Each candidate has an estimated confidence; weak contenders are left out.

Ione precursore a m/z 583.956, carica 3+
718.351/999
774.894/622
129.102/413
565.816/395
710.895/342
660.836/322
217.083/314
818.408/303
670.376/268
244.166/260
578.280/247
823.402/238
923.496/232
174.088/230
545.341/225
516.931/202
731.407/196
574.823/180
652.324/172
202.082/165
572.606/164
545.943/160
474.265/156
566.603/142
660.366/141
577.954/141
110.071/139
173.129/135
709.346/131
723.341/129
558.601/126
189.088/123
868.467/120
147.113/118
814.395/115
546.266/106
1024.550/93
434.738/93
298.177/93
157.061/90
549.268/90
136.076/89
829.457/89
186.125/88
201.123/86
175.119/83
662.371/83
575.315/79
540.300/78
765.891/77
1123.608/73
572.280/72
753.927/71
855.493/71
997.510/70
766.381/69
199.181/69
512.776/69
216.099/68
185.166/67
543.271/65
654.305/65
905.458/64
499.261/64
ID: NSLDHGIEHSDERIK (0.99)
PTMs: none
Molecular formula: C72H116N24O27
Calculated mass: 1748.8442 Da
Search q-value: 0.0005
Precursor neutral mass: 1748.846 Da
Matched peaks:
718.351/999 y12 2+
774.894/622 y13 2+
129.102/413 y1-H2O
565.816/395 n/a
710.895/342 n/a
660.836/322 y11 2+
217.083/314 n/a
818.408/303 y14 2+
670.376/268 n/a
244.166/260 n/a
578.280/247 p-NH3 3+
823.402/238 n/a
923.496/232 n/a
174.088/230 a2
545.341/225 y4
516.931/202 y13 3+
731.407/196 n/a
574.823/180 n/a
652.324/172 y11-NH3 2+
202.082/165 b2
572.606/164 n/a
545.943/160 y14 3+
474.265/156 n/a
566.603/142 n/a
660.366/141 y5
577.954/141 p-H2O 3+
110.071/139 H immonium
173.129/135 n/a
709.346/131 y12-H2O 2+
723.341/129 n/a
558.601/126 n/a
189.088/123 n/a
868.467/120 n/a
147.113/118 y1
814.395/115 n/a
546.266/106 n/a
1024.550/93 n/a
434.738/93 n/a
298.177/93 n/a
157.061/90 n/a
549.268/90 n/a
136.076/89 n/a
829.457/89 n/a
186.125/88 n/a
201.123/86 n/a
175.119/83 n/a
662.371/83 n/a
575.315/79 n/a
540.300/78 n/a
765.891/77 y13-H2O 2+
1123.608/73 n/a
572.280/72 n/a
753.927/71 n/a
855.493/71 n/a
997.510/70 n/a
766.381/69 y13-NH3 2+
199.181/69 n/a
512.776/69 n/a
216.099/68 n/a
185.166/67 n/a
543.271/65 n/a
654.305/65 n/a
905.458/64 n/a
499.261/64 n/a

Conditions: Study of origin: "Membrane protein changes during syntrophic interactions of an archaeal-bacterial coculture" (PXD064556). Species in the dataset: Nitratidesulfovibrio vulgaris str. Hildenborough and Methanococcus maripaludis S2. Sample conditions: treatment: monoculture; material: whole cells; medium: CCMA medium, anaerobic, 37 °C; time: stationary phase. The enzyme used for digestion was trypsin. Fragment spectra were generated by HCD and measured on Orbitrap Exploris 480.